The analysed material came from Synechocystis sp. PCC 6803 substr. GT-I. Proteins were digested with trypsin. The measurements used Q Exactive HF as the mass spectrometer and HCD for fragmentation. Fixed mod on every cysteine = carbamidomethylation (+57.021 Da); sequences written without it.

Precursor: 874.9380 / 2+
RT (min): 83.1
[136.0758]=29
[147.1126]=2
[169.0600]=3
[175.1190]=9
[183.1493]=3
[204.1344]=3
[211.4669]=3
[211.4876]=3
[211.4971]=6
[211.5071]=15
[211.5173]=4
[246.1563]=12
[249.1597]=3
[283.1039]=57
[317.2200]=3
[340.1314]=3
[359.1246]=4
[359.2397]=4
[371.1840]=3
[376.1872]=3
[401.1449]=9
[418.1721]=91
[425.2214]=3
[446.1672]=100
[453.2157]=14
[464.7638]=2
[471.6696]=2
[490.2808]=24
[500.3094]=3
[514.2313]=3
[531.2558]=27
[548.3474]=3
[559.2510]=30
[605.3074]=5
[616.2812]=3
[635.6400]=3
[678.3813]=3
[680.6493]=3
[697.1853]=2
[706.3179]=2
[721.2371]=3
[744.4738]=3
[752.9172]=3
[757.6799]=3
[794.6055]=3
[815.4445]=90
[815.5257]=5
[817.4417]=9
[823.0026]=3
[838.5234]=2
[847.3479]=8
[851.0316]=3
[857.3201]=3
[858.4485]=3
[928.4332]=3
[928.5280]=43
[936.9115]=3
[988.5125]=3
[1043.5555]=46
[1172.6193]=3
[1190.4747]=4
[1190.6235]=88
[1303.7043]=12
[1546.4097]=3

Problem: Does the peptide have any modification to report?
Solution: Yes, the peptide carries cyclisation to pyroglutamate on the N-terminus.

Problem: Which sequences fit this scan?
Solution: [Gln->pyro-Glu]-QGNYIFDLPIDMIAR, confident, 99%

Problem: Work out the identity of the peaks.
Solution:
136.0758,immonium Y
169.0600,b(2)+
175.1190,y(1)+
246.1563,y(2)+
283.1039,b(3)+
359.2397,y(3)+
376.1872,IFD internal
418.1721,a(4)+
446.1672,b(4)+
464.7638,y(8)++
490.2808,y(4)+
531.2558,a(5)+
559.2510,b(5)+
605.3074,y(5)+
706.3179,b(6)+
815.4445,y(7)+
928.5280,y(8)+
1043.5555,y(9)+
1172.6193,y(10)-H2O+
1190.6235,y(10)+
1303.7043,y(11)+

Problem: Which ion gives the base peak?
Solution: Peak at m/z 446.1672, assigned b(4)+: the first 4 residues (QGNY), charge 1+.

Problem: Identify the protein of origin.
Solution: Sll1367 protein (sll1367, P74544), residues 189 to 203.

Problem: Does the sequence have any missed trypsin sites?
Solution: No missed cleavages.

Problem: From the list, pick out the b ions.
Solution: b2, b3, b4, b5 and b6.